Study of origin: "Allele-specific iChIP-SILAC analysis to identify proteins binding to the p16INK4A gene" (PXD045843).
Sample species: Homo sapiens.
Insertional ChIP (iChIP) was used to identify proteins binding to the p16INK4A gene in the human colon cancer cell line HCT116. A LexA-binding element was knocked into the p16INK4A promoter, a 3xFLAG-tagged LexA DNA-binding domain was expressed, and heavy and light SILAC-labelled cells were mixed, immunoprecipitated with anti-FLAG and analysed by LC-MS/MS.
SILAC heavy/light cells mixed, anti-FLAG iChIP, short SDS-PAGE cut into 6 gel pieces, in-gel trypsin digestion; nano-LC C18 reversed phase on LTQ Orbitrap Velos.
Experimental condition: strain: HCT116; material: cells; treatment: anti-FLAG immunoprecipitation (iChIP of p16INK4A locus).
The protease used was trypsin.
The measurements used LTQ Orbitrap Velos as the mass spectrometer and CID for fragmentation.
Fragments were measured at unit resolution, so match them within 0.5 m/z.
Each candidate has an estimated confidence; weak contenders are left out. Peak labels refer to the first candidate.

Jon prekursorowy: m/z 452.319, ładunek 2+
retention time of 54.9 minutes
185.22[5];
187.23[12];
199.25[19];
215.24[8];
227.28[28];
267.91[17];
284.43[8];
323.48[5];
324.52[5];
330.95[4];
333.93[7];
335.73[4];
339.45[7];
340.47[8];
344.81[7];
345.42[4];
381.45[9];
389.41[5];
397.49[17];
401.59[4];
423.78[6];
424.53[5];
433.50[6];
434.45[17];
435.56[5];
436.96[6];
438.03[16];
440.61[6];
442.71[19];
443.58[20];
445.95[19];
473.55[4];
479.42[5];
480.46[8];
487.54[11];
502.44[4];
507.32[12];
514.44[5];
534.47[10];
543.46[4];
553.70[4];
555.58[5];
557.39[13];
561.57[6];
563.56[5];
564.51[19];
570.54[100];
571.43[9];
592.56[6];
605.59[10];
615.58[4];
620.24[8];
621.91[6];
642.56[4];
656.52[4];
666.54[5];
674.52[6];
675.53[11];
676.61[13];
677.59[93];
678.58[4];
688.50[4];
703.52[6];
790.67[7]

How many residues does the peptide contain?
8 residues.

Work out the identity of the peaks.
199.25: a(2) | 227.28: b(2) | 340.47: b(3) | 434.45: y(4)-NH3 | 443.58: parent-H2O++ | 563.56: b(5)-H2O | 564.51: y(5) | 677.59: y(6) | 678.58: y(6) iso1 | 790.67: y(7)

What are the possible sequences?
#1 ILILQGLK(+6) 90%

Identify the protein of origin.
WD repeat-containing protein 3 (WDR3, Q9UNX4), residues 58 to 65.

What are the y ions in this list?
y5, y6 and y7.

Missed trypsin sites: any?
None present.

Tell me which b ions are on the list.
b2 and b3.